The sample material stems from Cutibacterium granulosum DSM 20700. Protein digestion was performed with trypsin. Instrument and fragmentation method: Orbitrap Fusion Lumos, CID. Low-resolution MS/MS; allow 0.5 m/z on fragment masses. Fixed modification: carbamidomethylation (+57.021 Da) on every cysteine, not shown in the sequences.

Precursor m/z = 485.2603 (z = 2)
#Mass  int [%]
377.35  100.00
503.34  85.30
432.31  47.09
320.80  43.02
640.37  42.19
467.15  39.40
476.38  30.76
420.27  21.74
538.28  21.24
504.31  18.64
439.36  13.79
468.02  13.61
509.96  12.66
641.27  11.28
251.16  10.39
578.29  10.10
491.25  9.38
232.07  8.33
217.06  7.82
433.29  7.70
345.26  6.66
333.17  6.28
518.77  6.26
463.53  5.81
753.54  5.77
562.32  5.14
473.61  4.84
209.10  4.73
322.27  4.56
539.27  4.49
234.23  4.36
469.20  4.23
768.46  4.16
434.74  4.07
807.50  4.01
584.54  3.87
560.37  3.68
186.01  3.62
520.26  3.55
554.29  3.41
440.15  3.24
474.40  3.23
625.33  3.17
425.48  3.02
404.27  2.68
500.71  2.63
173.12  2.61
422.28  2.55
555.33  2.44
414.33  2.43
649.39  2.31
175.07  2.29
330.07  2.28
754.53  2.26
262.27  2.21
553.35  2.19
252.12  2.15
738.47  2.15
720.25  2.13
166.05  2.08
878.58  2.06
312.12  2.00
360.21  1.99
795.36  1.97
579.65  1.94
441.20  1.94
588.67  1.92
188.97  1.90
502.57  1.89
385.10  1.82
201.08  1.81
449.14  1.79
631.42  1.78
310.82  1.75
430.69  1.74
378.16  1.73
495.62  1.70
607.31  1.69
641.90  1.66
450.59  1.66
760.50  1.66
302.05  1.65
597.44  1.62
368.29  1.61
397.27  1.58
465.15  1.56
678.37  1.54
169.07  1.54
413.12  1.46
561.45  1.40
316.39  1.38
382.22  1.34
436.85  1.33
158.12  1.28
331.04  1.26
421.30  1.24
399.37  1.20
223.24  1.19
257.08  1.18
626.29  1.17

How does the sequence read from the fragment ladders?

The precursor appears at m/z 485.2603 with charge 2+; its neutral mass is 968.506 Da.

Take water plus a proton (19.018) as the start and read the y series from the C-terminus:
y1 175.07: +156.05 = R
y2 232.07: +57.00 = G
y3 345.26: +113.19 = L/I
y4 432.31: +87.05 = S
y5 503.34: +71.03 = A
y6 640.37: +137.03 = H
y7 753.54: +113.17 = L/I
From the last y ion up to MH+: 215.97 = tentatively D + T, or E + S, order unknown

Stepping through the b ions from the N-terminus, beginning from a proton (1.007):
b2 217.06: +216.05 = tentatively D + T, or E + S, order unknown
b4 467.15: +250.09 = tentatively H + L/I, or S + Y, order unknown
b5 538.28: +71.13 = A
b6 625.33: +87.05 = S
b7 738.47: +113.14 = L/I
Interval from the last b ion to the full peptide (MH+ less H2O): 213.03 = tentatively G + R, or N + V, order unknown

These steps get as far as {216.05}LHASLGR, leaving the gaps open. Each L may be isoleucine.

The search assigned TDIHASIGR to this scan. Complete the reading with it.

- TD: calculated 216.075, observed 216.05
Total: 968.504 Da calculated, 968.506 Da from the precursor.

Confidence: 0.99
Assignments: 175.07 is y1; 232.07 is y2; 345.26 is y3; 432.31 is y4; 503.34 is y5; 640.37 is y6; 320.80 is y6^2; 753.54 is y7; 377.35 is y7^2; 434.74 is y8^2; 217.06 is b2; 467.15 is b4; 538.28 is b5; 625.33 is b6; 738.47 is b7; 414.33 is y4-H2O; 520.26 is b5-H2O; 476.38 is p-H2O^2; 433.29 is y4 13C; 468.02 is b4 13C; 504.31 is y5 13C; 539.27 is b5 13C; 626.29 is b6 13C; 641.27 is y6 13C; 754.53 is y7 13C